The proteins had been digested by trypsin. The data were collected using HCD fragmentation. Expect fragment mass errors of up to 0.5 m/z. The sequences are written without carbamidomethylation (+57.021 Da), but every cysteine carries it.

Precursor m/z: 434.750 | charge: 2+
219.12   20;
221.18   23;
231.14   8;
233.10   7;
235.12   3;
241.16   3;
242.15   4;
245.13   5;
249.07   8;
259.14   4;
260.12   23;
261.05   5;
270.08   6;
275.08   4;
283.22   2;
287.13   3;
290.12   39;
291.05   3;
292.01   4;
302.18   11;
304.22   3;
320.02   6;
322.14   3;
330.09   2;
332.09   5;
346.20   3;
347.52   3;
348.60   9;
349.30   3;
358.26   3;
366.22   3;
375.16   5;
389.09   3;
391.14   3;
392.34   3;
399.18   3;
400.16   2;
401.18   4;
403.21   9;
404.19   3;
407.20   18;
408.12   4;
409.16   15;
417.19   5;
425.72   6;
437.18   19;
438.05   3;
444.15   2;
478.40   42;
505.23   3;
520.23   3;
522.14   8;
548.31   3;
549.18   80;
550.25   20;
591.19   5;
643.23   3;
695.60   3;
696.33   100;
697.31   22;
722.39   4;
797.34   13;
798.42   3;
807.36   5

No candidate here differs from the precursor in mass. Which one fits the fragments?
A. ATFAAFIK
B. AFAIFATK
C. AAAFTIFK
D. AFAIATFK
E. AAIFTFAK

Answer: A

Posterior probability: 99%
Matched peaks: 696.33: y6, 549.18: y5, 478.40: y4, 260.12: y2, 697.31: y6 isotope, 550.25: y5 isotope, 407.20: y3, 797.34: y7, 302.18: b3-H2O, 348.60: y6²⁺, 320.02: b3, 591.19: b6-H2O, 292.01: a3, 242.15: y2-H2O, 408.12: y3 isotope, 722.39: b7, 391.14: b4, 798.42: y7 isotope, 444.15: b5-H2O